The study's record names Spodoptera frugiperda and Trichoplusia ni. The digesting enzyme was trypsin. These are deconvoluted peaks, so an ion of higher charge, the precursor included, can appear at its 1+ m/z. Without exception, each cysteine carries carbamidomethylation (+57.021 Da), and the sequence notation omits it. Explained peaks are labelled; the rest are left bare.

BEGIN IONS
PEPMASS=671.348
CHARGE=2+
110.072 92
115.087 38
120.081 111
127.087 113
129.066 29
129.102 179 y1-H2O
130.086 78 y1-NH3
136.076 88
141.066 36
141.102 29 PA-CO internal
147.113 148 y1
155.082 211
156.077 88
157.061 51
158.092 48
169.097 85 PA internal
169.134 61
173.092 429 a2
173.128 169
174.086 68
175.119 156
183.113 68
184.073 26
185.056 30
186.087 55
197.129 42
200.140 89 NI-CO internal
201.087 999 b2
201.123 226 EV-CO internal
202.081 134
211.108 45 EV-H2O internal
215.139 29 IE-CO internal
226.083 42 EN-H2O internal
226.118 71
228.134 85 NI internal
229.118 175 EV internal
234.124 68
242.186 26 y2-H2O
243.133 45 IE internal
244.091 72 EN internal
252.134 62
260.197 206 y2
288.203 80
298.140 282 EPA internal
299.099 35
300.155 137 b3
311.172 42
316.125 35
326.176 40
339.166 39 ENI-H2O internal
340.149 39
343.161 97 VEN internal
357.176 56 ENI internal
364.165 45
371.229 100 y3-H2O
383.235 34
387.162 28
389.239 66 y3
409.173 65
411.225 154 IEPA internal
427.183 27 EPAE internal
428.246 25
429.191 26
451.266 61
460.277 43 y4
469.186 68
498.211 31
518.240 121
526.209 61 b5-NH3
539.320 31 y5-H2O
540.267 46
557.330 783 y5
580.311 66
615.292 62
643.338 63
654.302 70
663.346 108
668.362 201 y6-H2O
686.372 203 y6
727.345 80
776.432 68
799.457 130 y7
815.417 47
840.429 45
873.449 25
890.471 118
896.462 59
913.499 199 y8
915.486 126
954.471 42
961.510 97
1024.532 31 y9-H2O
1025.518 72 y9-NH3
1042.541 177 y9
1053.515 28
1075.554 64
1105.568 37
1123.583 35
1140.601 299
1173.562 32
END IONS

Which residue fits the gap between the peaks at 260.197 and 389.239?
The observed gap, 129.042, agrees with the residue mass of glutamate (E), 129.043.

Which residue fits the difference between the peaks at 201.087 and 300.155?
The observed gap, 99.068, agrees with the residue mass of valine (V), 99.068.

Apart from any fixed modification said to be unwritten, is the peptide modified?
No modifications to list.

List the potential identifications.
1) AEVENIEPAELK 99%

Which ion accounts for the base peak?
The annotation at m/z 201.087 is b2, which stands for the first 2 residues (AE), charge 1+.

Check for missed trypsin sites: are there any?
No missed cleavages.

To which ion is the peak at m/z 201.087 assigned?
The peak at m/z 201.087 comes from b2, that is, the first 2 residues (AE), charge 1+.